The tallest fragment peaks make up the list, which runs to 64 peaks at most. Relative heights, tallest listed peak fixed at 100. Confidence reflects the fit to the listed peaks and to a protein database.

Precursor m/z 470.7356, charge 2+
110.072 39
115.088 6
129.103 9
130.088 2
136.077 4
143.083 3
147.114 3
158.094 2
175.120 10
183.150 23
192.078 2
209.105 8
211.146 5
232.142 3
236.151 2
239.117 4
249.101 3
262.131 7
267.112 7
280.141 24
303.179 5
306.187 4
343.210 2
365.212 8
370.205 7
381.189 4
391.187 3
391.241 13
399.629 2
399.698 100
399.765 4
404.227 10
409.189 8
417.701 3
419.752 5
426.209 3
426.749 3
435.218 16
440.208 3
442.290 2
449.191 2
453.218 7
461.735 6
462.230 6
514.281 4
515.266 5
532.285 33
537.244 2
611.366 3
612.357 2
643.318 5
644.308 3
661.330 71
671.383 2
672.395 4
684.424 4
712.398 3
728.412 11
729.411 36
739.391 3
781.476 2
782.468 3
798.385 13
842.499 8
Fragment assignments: 175.120: y1 | 232.142: y2 | 303.179: y3 | 404.227: y4 | 532.285: y5 | 661.330: y6 | 798.385: y7 | 399.698: y7^2+ | 435.218: y8^2+ | 143.083: b2 | 280.141: b3 | 409.189: b4 | 537.244: b5 | 158.094: y1-NH3 | 514.281: y5-H2O | 515.266: y5-NH3 | 643.318: y6-H2O | 644.308: y6-NH3 | 391.187: y7-NH3^2+ | 426.209: y8-H2O^2+ | 262.131: b3-H2O | 115.088: a2 | 381.189: a4 | 461.735: precursor-H2O^2+ | 209.105: AH internal | 239.117: HE-CO internal | 249.101: HE-H2O internal | 267.112: HE internal | 110.072: Imm-H
Proposed sequence: AAHEQTAGR, probability 99%
Chemical formula: C37H61N15O14
Monoisotopic mass: 939.4522 Da
Mass error: +4.7 ppm
Intensity explained: 67%
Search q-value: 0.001
Protein: Regulatory protein DeoR (DEACI_0890, A0A8S0W215)
Protein's organism: Acididesulfobacillus acetoxydans
Residues whose order the peaks leave open: none

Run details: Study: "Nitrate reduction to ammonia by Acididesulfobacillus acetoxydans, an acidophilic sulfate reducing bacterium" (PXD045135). Sample species: Acididesulfobacillus acetoxydans. Sample conditions: strain: DSM 29876; material: cells; medium: anoxic basal medium with glycerol and yeast extract; time: mid-exponential phase; treatment: nitrate as electron acceptor (20 mM nitrate). Protease: trypsin. For these measurements the instrument was Orbitrap Exploris 480 and fragmentation was done by HCD.